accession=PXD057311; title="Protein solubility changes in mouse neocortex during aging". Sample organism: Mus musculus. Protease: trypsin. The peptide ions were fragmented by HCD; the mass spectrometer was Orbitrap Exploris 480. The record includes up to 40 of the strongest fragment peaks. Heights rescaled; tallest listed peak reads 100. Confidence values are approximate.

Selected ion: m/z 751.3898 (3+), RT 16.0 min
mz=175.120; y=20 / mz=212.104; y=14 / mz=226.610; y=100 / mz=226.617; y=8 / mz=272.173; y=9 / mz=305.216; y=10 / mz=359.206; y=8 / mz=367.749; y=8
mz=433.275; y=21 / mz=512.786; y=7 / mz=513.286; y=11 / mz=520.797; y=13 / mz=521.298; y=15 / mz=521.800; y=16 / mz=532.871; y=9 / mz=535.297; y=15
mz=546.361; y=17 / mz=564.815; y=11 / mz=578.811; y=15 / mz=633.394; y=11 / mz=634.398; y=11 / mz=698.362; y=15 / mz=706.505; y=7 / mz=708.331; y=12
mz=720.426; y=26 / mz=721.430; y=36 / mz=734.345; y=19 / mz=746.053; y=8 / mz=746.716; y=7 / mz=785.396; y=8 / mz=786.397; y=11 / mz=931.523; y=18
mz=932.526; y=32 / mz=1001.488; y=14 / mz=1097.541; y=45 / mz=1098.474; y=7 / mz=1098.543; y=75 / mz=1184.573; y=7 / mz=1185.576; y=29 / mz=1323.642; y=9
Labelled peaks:
175.120 y1+
272.173 y2+
305.216 whole tag
359.206 y3+
433.275 b1+
546.361 b2+
633.394 b3+
698.362 y6+
720.426 b4+
785.396 y7+
931.523 b6+
1097.541 y10+
1184.573 y11+
Peptide: [TMTpro]-QLSSPNHSPSQSPNQSPR
Confidence: almost certain, 99%
Close rivals: none close
Precursor error: +9.3 ppm
Intensity explained: 30%
Bond coverage: 12 of 17
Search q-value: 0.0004
Order not shown by the fragments: P5-N6, P9-Q11, P13-Q15